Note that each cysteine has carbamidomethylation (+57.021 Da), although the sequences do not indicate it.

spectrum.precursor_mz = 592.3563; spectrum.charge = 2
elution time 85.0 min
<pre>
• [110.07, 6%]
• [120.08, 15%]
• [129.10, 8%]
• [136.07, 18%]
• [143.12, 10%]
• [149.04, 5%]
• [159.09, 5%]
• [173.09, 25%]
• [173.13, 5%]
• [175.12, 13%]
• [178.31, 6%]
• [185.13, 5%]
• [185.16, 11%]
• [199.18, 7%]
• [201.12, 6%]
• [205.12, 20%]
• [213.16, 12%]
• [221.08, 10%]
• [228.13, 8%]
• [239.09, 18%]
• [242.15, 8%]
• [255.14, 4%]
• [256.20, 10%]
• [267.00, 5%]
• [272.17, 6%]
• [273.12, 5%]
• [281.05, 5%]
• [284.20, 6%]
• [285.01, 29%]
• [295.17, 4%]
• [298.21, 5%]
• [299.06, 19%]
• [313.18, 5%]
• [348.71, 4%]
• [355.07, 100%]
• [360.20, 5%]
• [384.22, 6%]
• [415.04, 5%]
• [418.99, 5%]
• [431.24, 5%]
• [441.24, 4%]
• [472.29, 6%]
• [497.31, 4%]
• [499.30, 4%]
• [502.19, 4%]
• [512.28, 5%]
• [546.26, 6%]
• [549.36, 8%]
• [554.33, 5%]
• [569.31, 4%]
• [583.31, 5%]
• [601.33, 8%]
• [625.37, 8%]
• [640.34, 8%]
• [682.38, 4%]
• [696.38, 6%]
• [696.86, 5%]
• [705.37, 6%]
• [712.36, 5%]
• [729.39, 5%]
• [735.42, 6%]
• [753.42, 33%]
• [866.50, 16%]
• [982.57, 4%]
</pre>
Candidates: {"IAIQAGAAGIIVS": "very high"}
Calculated monoisotopic mass: 1182.6972 Da
Mass error: +0.7 ppm
Matched intensity: 16%
Backbone bonds with an ion: 8 of 12
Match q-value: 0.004
Neutral mass: 1182.698 Da
Residues the ladder does not order: I1-A2, Q4-A5, A8-G9, V12-S13
Matched peaks: 205.12 y2, 185.13 b2, 298.21 b3, 497.31 b5, 554.33 b6, 625.37 b7, 753.42 b9, 866.50 b10, 735.42 b9-H2O

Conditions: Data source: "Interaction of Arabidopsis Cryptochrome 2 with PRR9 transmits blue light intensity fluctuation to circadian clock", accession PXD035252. The material is from Arabidopsis thaliana. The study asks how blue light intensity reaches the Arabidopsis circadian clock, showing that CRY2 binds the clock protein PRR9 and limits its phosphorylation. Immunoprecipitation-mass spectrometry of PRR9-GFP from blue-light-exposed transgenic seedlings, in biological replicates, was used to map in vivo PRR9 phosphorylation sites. Protease: trypsin. Acquisition details: instrument Orbitrap Fusion Lumos, fragmentation HCD.